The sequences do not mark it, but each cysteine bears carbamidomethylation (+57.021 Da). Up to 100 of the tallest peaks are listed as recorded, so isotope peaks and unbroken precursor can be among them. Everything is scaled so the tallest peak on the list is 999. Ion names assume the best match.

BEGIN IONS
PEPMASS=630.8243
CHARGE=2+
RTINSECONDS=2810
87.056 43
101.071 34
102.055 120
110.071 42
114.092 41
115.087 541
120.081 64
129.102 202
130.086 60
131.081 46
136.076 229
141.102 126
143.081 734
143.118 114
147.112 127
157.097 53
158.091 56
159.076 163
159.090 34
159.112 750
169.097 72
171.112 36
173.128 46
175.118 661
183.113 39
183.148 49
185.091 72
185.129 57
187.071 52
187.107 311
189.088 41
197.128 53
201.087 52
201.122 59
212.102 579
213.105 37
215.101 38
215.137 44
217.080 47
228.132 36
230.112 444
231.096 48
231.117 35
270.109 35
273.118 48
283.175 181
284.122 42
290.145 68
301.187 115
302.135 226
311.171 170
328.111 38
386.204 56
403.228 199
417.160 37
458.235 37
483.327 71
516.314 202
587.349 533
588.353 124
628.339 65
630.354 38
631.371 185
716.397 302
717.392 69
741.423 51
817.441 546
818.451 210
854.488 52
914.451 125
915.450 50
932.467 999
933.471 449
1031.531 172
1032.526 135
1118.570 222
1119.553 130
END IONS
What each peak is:
| m/z | ion |
|---|---|
| 175.118 | y1 |
| 290.145 | y2 |
| 403.228 | y3 |
| 516.314 | y4 |
| 587.349 | y5 |
| 716.397 | y6 |
| 817.441 | y7 |
| 932.467 | y8 |
| 1031.531 | y9 |
| 1118.570 | y10 |
| 143.081 | b2 |
| 230.112 | b3 |
| 158.091 | y1-NH3 |
| 273.118 | y2-NH3 |
| 386.204 | y3-NH3 |
| 914.451 | y8-H2O |
| 212.102 | b3-H2O |
| 311.171 | b4-H2O |
| 115.087 | a2 |
| 131.081 | AS-CO internal |
| 159.076 | AS internal |
| 159.112 | SV-CO internal |
| 169.097 | SV-H2O internal |
| 185.129 | AI internal |
| 187.107 | SV internal |
| 189.088 | DT-CO internal |
| 201.087 | EA internal |
| 215.101 | VD internal |
| 217.080 | DT internal |
| 231.096 | TE internal |
| 284.122 | SVD-H2O internal |
| 302.135 | SVD internal |
| 417.160 | DTEA internal |
| 102.055 | imm E |
| 213.105 | b3-H2O M+1 |
| 231.117 | b3 M+1 |
| 588.353 | y5 M+1 |
| 818.451 | y7 M+1 |
| 915.450 | y8-H2O M+1 |
| 933.471 | y8 M+1 |
| 1032.526 | y9 M+1 |
ID: AASVDTEAILDR
Estimated probability: 0.99
Not ruled out: none found
Mods: none
Elemental formula: C52H89N15O21
Monoisotopic mass: 1259.6357 Da
Mass error: -1.3 ppm
Share of listed intensity explained: 78%
Cleavages seen: 10 of 11
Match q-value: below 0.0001
Measured neutral mass: 1259.634 Da

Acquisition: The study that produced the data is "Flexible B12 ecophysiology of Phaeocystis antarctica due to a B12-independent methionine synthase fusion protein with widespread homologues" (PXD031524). Organism(s): Phaeocystis antarctica. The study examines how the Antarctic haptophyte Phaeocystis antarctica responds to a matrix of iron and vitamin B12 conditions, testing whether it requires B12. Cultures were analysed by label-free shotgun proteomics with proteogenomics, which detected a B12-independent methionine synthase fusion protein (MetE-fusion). Proteins were cut into peptides with trypsin. The instrument used was Q Exactive.